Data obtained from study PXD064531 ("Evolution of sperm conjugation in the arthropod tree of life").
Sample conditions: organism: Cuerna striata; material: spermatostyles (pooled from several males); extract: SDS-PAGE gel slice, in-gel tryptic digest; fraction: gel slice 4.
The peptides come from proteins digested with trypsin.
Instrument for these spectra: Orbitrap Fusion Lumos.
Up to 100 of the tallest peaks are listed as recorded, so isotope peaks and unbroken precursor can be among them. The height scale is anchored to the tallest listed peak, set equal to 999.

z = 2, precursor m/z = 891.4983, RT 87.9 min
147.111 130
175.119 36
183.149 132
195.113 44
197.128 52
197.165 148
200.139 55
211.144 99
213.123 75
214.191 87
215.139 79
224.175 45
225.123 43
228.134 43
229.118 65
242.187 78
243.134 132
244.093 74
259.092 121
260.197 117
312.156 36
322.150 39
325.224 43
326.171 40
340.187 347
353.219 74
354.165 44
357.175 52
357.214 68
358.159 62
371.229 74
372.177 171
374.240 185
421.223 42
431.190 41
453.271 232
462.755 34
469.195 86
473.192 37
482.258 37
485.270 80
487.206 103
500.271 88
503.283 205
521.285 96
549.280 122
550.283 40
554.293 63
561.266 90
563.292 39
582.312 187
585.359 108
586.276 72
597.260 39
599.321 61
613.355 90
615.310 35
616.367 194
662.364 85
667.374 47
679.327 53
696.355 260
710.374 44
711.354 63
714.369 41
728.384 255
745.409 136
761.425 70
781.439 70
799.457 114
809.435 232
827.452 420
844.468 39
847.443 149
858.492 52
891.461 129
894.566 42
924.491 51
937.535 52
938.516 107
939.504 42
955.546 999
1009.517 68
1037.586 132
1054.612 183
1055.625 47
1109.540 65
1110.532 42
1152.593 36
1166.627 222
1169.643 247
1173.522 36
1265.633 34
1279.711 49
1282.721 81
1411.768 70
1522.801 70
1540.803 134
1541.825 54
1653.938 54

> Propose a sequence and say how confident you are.
KIEEIDVPIELENLK (0.99)

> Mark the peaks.
147.11	y1
183.15	int PI-CO
197.13	int VP
200.14	int NL-CO
211.14	int PI
214.19	a2
215.14	int IE-CO
224.18	b2-H2O
225.12	int IE-H2O
228.13	int NL
229.12	int ID
242.19	b2
243.13	int IE
244.09	int EN
259.09	int EE
260.20	y2
312.16	int DVP
340.19	int PIE
353.22	b3-H2O
354.17	int IEE-H2O
357.18	int LEN
357.21	y3-NH3
358.16	int EID
371.23	b3
372.18	int IEE
374.24	y3
453.27	int PIEL
462.76	b8++
482.26	b4-H2O
485.27	y4-H2O
487.21	int EEID
500.27	b4
503.28	y4
582.31	int PIELE
585.36	a5
613.36	b5
616.37	y5
696.36	int PIELEN
710.37	b6-H2O
711.35	b6-NH3
728.38	b6
745.41	y6
799.46	a7
809.44	b7-H2O
827.45	b7
858.49	y7
937.54	y8-H2O
938.52	y8-NH3
955.55	y8
1037.59	b9
1054.61	y9
1166.63	b10
1169.64	y10
1279.71	b11
1282.72	y11
1411.77	y12
1522.80	b13
1540.80	y13

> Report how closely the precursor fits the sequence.
That is an error of -0.1 ppm, since the calculated m/z is 891.4984.

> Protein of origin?
NADH dehydrogenase [ubiquinone] iron-sulfur protein 4, mitochondrial (g.10313, A0A1B6GVE2, Cuerna arida), residues 67 to 81.

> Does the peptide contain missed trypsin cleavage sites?
No cut occurred after K1, so the count is 1.

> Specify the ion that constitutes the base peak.
The peak at m/z 955.546 is assigned to y8, which represents the last 8 residues (PIELENLK), charge 1+.